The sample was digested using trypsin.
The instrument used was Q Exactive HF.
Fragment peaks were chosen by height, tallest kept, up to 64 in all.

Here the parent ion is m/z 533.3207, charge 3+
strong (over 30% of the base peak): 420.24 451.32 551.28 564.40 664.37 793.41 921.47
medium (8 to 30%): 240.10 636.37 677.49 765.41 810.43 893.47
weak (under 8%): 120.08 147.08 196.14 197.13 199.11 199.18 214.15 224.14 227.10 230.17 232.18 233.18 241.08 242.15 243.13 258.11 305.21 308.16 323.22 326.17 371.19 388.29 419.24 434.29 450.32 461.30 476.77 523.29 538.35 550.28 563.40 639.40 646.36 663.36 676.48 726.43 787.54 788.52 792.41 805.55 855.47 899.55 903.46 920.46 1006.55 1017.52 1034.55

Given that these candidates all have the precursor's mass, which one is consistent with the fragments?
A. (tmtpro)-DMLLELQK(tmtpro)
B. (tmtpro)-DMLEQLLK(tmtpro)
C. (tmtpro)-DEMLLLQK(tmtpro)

(tmtpro)-DMLEQLLK(tmtpro), candidate B. How many b and y ions match? 4 for A, 10 for B and 4 for C.

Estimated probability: 0.99
Annotation: 451.32 is y1, 564.40 is y2, 677.49 is y3, 805.55 is y4, 420.24 is b1, 551.28 is b2, 664.37 is b3, 793.41 is b4, 921.47 is b5, 1034.55 is b6, 434.29 is y1-NH3, 787.54 is y4-H2O, 788.52 is y4-NH3, 646.36 is b3-H2O, 903.46 is b5-H2O, 1017.52 is b6-NH3, 523.29 is a2, 636.37 is a3, 765.41 is a4, 893.47 is a5, 1006.55 is a6, 214.15 is int. QL-CO, 240.10 is int. EQ-H2O, 242.15 is int. QL, 243.13 is int. LE, 258.11 is int. EQ, 371.19 is int. LEQ, 305.21 is tag ion